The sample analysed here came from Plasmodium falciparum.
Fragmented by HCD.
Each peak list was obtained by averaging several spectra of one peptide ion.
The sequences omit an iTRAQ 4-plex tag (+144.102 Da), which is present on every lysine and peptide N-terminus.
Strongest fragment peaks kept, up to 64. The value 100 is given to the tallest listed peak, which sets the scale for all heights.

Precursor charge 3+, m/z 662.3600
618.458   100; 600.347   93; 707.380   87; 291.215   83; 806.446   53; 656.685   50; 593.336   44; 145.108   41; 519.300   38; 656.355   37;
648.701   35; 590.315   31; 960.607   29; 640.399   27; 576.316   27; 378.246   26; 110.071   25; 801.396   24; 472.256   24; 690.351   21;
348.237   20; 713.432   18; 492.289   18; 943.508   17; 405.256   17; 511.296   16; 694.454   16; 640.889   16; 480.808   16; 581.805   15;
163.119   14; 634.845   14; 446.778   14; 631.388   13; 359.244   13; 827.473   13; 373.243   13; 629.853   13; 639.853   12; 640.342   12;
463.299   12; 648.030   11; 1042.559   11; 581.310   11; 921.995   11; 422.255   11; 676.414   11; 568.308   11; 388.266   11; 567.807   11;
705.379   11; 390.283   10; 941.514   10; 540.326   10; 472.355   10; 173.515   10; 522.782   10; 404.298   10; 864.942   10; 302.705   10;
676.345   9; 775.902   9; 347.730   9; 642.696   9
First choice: ILNDINNTHVNTNSK, near certain, 99%
Modifications: only the fixed ones
Molecular formula: C78[13C]6H141N25[15N]2O28
Intensity explained: 54%
Marked peaks: 110.071 is imm(H); 145.108 is tag ion; 291.215 is y1; 378.246 is y2; 472.256 is y7++; 492.289 is y3; 522.782 is y8++; 576.316 is y4-NH3; 581.310 is b9-H2O++; 581.805 is b9-NH3++; 590.315 is b9++; 593.336 is y4; 600.347 is b4; 639.853 is b10++; 656.355 is p-H2O+++; 656.685 is p-NH3+++; 690.351 is y5-NH3; 707.380 is y5; 713.432 is b5; 806.446 is y6; 827.473 is b6; 941.514 is b7; 943.508 is y7; 1042.559 is b8